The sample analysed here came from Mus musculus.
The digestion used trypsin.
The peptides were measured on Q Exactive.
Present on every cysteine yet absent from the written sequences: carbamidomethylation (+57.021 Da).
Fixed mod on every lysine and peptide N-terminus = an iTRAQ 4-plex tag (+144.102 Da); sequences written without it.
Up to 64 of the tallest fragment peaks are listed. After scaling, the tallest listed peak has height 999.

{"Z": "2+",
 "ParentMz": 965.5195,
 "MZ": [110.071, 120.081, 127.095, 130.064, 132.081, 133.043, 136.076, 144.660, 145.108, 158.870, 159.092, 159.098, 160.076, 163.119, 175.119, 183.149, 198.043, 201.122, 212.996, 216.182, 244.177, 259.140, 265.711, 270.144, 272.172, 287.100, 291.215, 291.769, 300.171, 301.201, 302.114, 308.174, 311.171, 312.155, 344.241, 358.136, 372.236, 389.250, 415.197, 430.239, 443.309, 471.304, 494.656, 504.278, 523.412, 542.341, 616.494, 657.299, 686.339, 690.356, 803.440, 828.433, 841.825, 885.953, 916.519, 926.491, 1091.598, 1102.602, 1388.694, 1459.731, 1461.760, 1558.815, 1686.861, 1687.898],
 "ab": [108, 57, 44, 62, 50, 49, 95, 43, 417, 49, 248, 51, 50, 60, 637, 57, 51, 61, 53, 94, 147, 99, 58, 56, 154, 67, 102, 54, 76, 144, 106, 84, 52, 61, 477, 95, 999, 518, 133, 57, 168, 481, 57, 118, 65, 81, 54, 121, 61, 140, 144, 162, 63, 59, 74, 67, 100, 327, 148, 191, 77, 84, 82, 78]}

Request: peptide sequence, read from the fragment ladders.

Taking the precursor at m/z 965.5195 with its charge of 2+, we get a neutral mass of 1929.024 Da.

y series, reading in from the C-terminus, initial value water plus a proton (19.018):
y1 175.119: +156.101 = R
y3 389.250: +214.131 = perhaps L/I + T (order unknown)
y4 504.278: +115.028 = D
y5 690.356: +186.078 = W
y6 803.440: +113.084 = L/I
y7 916.519: +113.079 = L/I
y8 1102.602: +186.083 = W
y(n) 1388.694: +286.092 = an unread stretch
y(n) 1459.731: +71.037 = A
y(n) 1686.861: +227.130 = perhaps A + R, or L/I + N, or Q + V (order unknown)
From: last y ion; to: whole peptide (MH+); difference: 243.17 = V with the terminal +144.10

b series from the N-terminal end, starting value H+ (1.007):
b1 244.177: +243.170 = V with the terminal +144.10
b2 301.201: +57.024 = G
b3 372.236: +71.035 = A
b4 471.304: +99.068 = V
b5 542.341: +71.037 = A
b(n) 828.433: +286.092 = an unread stretch

Sequence with mass gaps: VGAVA[286.092 Da]WLLWD[214.131 Da]R. I and L are not distinguished.

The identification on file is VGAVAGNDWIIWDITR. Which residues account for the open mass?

GND accounts for the 286.092 gap (calc. 286.091).
IT accounts for the 214.131 gap (calc. 214.132).
The peptide's calculated mass is 1929.023 Da.

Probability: 99%
Peak identities: 145.108: whole tag, 159.092: imm. W, 175.119: y1, 216.182: a1, 244.177: b1, 259.140: y2-NH3, 287.100: internal-GND, 300.171: internal-WI, 301.201: b2, 302.114: internal-DW, 344.241: a3, 358.136: internal-AGND, 372.236: b3, 389.250: y3, 415.197: internal-DWI, 443.309: a4, 471.304: b4, 504.278: y4, 542.341: b5, 686.339: y11-NH3++, 690.356: y5, 803.440: y6, 828.433: b8, 916.519: y7, 1102.602: y8, 1388.694: y11, 1459.731: y12, 1686.861: y15